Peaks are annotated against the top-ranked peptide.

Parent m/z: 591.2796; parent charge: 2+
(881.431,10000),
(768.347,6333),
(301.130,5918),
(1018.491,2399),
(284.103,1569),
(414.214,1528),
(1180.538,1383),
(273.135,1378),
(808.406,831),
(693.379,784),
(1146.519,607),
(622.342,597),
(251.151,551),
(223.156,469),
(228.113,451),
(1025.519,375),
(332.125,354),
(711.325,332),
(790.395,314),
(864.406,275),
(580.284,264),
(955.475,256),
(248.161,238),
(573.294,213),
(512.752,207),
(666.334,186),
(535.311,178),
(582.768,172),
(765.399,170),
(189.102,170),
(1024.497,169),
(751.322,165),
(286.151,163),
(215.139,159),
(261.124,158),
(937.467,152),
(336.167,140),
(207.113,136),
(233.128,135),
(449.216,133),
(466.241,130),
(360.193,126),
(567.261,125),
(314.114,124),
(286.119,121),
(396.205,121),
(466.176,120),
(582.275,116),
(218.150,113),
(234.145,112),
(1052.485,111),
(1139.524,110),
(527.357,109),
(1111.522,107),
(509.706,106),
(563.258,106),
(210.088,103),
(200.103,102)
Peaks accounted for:
223.156 internal HL-CO
251.151 internal HL
273.135 a2
286.151 y2-NH3
301.130 b2
396.205 b3-H2O
414.214 b3
449.216 y3-NH3
466.176 internal GMNY
466.241 y3
563.258 y4-NH3
580.284 y4
582.275 p-H2O++
582.768 p-NH3++
711.325 y5
751.322 y6-NH3
768.347 y6
864.406 y7-NH3
881.431 y7
1018.491 y8
Putative peptide: YHLGMNYQR, 0.99
Monoisotopic mass: 1180.5448 Da; Explained intensity: 73%; Source protein: 2-oxoglutarate dehydrogenase, mitochondrial (KGD1, P20967); Taxon: Saccharomyces cerevisiae; Observed mass: 1180.545 Da; Residues whose order the peaks leave open: Y7-R9

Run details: Sample organism: Saccharomyces cerevisiae. Digestion of the proteins employed trypsin. Recorded on Orbitrap Fusion Lumos. Where isotope peaks gave a fragment's charge, it was converted to its singly charged m/z.